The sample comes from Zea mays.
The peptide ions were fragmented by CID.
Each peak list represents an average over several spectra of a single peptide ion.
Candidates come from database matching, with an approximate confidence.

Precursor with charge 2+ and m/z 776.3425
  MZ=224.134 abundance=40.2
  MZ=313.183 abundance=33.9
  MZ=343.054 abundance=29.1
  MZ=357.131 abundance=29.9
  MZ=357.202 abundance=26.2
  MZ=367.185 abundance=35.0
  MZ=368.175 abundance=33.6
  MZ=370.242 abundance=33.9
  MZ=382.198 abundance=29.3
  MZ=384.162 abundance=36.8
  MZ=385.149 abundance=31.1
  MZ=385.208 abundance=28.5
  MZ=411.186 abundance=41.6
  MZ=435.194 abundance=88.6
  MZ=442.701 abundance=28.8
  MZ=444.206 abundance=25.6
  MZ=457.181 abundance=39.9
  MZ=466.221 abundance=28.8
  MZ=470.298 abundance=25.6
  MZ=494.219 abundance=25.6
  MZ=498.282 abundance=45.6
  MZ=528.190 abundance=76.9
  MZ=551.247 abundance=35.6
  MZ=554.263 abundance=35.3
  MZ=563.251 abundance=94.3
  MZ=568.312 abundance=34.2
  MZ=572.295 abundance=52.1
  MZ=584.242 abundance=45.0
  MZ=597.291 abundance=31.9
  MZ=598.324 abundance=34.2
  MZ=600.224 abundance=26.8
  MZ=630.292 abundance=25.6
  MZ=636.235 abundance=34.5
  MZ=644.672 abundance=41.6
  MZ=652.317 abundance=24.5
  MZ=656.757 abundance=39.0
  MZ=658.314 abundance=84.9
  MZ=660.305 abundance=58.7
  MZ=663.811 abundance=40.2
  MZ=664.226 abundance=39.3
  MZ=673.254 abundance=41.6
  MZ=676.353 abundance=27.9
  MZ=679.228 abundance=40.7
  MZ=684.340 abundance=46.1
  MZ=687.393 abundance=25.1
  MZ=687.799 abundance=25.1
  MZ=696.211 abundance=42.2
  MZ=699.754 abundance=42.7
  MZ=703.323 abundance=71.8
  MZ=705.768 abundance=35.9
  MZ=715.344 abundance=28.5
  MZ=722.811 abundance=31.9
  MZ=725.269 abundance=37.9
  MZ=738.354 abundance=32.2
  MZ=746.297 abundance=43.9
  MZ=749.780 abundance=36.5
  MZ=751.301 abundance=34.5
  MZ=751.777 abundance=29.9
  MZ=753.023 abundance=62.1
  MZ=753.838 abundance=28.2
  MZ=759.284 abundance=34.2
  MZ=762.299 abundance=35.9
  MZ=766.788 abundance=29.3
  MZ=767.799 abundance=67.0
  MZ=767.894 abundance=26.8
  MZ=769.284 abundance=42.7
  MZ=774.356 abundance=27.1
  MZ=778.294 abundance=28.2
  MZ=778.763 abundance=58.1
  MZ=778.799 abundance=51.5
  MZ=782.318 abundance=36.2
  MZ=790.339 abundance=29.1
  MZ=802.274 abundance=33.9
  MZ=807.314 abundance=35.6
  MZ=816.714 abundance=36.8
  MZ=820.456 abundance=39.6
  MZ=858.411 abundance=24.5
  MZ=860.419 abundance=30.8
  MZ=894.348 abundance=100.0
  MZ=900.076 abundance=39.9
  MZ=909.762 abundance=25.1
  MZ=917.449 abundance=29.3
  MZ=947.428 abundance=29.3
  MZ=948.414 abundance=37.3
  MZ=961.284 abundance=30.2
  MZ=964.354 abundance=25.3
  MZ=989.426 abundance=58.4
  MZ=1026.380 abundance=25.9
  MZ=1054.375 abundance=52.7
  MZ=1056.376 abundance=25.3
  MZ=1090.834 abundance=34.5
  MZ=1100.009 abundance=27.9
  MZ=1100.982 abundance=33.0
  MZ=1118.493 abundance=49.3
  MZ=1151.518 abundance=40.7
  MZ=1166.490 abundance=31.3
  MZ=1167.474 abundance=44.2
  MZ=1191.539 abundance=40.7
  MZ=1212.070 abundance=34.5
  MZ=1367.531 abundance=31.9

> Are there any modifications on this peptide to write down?
Yes, this peptide carries carbamidomethylation on C6 and carbamidomethylation on C12.

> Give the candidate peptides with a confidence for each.
ALAELC[+57.0215]SEDGAC[+57.0215]QK
Confidence in the match: 99%
Other candidates: nothing close

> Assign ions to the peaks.
a4 = 357.202, b4-H2O = 367.185, b4 = 385.208, y3 = 435.194, b5 = 498.282, y5 = 563.251, y10++ = 584.242, b6 = 658.314, parent-NH3++ = 767.799, y7 = 807.314, y8 = 894.348, b9 = 989.426, y9 = 1054.375, y10 = 1167.474, y12 = 1367.531

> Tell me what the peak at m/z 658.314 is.
The ion at m/z 658.314 is b6, corresponding to the first 6 residues (ALAELC), charge 1+.

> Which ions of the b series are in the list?
b4, b5, b6 and b9.